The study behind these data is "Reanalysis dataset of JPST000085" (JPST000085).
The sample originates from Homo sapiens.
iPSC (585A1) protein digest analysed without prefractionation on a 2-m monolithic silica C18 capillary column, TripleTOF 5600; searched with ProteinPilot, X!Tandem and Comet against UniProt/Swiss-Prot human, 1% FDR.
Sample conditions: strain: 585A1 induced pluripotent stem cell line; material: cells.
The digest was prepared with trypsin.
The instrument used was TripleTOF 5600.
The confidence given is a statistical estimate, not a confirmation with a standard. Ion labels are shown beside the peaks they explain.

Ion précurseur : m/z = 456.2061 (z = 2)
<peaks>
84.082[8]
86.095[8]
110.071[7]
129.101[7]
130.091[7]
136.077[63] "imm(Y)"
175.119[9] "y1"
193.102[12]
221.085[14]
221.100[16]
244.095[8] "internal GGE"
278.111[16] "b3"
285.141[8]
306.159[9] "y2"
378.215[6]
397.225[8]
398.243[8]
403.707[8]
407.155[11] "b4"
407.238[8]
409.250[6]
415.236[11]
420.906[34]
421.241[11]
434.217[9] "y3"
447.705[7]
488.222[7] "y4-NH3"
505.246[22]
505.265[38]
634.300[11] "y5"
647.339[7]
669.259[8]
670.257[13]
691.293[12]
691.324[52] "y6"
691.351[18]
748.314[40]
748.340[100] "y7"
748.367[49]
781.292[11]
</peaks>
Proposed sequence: YGGEAQMR
Match confidence: 99%
Mods: none
Elemental formula: C37H58N12O13S
Theoretical neutral mass: 910.3967 Da
Mass error: +1.0 ppm
Bonds covered: 7 of 7
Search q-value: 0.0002
Protein: Nuclear pore complex protein Nup155 (NUP155, O75694)
Location: 576-583
Species: Homo sapiens
Measured neutral mass: 910.398 Da
Residues whose order the peaks leave open: none